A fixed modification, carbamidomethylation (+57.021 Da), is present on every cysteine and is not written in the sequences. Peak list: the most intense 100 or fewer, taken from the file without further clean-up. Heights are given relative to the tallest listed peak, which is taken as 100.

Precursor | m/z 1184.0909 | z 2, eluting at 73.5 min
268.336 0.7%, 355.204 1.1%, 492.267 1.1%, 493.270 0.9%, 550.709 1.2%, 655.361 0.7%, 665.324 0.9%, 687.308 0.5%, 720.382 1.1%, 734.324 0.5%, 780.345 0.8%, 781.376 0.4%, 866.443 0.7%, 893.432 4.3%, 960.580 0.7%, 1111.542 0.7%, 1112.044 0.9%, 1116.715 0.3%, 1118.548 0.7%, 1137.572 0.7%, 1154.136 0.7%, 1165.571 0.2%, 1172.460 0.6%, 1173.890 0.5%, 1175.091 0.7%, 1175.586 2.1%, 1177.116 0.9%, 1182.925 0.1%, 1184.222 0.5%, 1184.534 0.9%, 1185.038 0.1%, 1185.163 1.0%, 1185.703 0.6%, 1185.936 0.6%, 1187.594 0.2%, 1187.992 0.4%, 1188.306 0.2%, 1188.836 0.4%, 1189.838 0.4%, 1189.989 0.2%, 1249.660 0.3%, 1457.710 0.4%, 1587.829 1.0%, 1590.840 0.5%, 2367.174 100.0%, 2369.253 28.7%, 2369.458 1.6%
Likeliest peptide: AVEHLDDLPGALSELSDLHAHK, 60%
Neutral mass: 2366.167 Da
Peak annotations:
mz,ion
355.204,y3+
492.267,y4+
665.324,b6+
720.382,y6+
780.345,b7+
893.432,b8+
1118.548,b11+
1175.091,prec-H2O++
1175.586,prec-NH3++
1249.660,y11+
1457.710,y14-NH3+
1587.829,y15+
2367.174,prec+

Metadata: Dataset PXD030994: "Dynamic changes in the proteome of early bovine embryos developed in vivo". The biological material was derived from Bos taurus. Sample conditions: strain: Holstein (donor dams); material: pooled embryos; setting: developed in vivo; time: 8-12 cell stage. Enzymatic digestion was performed using trypsin. The measurements were made on timsTOF Pro.